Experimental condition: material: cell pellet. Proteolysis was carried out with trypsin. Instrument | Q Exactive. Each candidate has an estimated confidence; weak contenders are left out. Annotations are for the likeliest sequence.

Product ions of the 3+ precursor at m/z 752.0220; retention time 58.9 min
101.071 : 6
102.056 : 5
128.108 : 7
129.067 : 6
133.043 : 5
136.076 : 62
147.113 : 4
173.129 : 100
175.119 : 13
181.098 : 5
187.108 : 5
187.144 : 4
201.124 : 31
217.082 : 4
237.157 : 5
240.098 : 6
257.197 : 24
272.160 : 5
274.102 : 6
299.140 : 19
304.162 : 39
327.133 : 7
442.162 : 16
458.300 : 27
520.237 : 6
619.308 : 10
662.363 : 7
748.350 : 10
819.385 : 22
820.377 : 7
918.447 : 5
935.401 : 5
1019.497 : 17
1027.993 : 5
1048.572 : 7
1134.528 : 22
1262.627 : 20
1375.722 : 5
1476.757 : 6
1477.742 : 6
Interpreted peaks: 136.08: imm. Y; 458.30: y4; 299.14: a2; 442.16: b3; 748.35: y12-H2O 2+; 327.13: b2; 101.07: imm. Q; 133.04: imm. C(cam); 147.11: y1
Potential peptides: {"YYDVVTC(+57.02)QTQDM(+15.99)YLPTLK": "possible, 60%"}
Probable co-eluting peptide: SIASEGAYTLKDTVAEVTDER [z=3] - 175.12: y1; 201.12: b2; 272.16: b3; 304.16: y2; 520.24: y4; 619.31: y5; 819.39: y7; 918.45: y8; 1019.50: y9; 1134.53: y10; 1262.63: y11; 1476.76: y13